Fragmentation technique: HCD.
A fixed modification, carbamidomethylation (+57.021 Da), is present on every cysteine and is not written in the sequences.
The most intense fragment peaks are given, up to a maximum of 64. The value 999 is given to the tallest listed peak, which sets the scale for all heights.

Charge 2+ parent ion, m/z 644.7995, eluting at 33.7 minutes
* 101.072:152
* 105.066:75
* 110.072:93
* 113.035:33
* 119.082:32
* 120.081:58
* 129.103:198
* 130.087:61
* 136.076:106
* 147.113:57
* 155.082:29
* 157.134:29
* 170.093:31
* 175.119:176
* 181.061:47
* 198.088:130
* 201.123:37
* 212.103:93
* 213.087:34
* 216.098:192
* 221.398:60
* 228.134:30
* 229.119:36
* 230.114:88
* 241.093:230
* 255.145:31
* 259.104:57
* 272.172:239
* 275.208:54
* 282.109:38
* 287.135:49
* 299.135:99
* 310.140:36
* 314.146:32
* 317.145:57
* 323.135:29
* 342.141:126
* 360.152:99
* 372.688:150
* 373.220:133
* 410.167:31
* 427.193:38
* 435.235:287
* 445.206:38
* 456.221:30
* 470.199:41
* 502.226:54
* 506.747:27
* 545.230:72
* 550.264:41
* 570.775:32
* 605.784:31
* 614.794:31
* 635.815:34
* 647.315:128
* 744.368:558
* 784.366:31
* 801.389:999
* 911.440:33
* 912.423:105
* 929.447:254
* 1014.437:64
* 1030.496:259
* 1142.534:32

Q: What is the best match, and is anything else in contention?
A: (carb)-SQTQGPPDYPR (prob. 99%)

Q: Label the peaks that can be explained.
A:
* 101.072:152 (Q immonium)
* 105.066:75 (?)
* 110.072:93 (?)
* 113.035:33 (?)
* 119.082:32 (?)
* 120.081:58 (?)
* 129.103:198 (?)
* 130.087:61 (?)
* 136.076:106 (Y immonium)
* 147.113:57 (?)
* 155.082:29 (GP internal)
* 157.134:29 (?)
* 170.093:31 (?)
* 175.119:176 (y1)
* 181.061:47 (?)
* 198.088:130 (?)
* 201.123:37 (?)
* 212.103:93 (QT-H2O internal)
* 213.087:34 (PD internal)
* 216.098:192 (?)
* 221.398:60 (?)
* 228.134:30 (?)
* 229.119:36 (?)
* 230.114:88 (QT internal)
* 241.093:230 (b2-H2O)
* 255.145:31 (y2-NH3)
* 259.104:57 (b2)
* 272.172:239 (y2)
* 275.208:54 (?)
* 282.109:38 (?)
* 287.135:49 (TQG internal)
* 299.135:99 (?)
* 310.140:36 (PPD internal)
* 314.146:32 (?)
* 317.145:57 (?)
* 323.135:29 (?)
* 342.141:126 (b3-H2O)
* 360.152:99 (b3)
* 372.688:150 (y6 2+)
* 373.220:133 (?)
* 410.167:31 (?)
* 427.193:38 (?)
* 435.235:287 (y3)
* 445.206:38 (?)
* 456.221:30 (y8-H2O 2+)
* 470.199:41 (b4-H2O)
* 502.226:54 (?)
* 506.747:27 (y9-H2O 2+)
* 545.230:72 (b5)
* 550.264:41 (y4)
* 570.775:32 (y10-H2O 2+)
* 605.784:31 (?)
* 614.794:31 (?)
* 635.815:34 (?)
* 647.315:128 (y5)
* 744.368:558 (y6)
* 784.366:31 (y7-NH3)
* 801.389:999 (y7)
* 911.440:33 (y8-H2O)
* 912.423:105 (y8-NH3)
* 929.447:254 (y8)
* 1014.437:64 (?)
* 1030.496:259 (y9)
* 1142.534:32 (?)

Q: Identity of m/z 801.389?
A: That's y7 at m/z 801.389, in other words the last 7 residues (GPPDYPR), charge 1+.

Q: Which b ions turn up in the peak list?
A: b2, b3 and b5.

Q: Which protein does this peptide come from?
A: Large ribosomal subunit protein mL49 (MRPL49, Q13405), residues 27 to 37.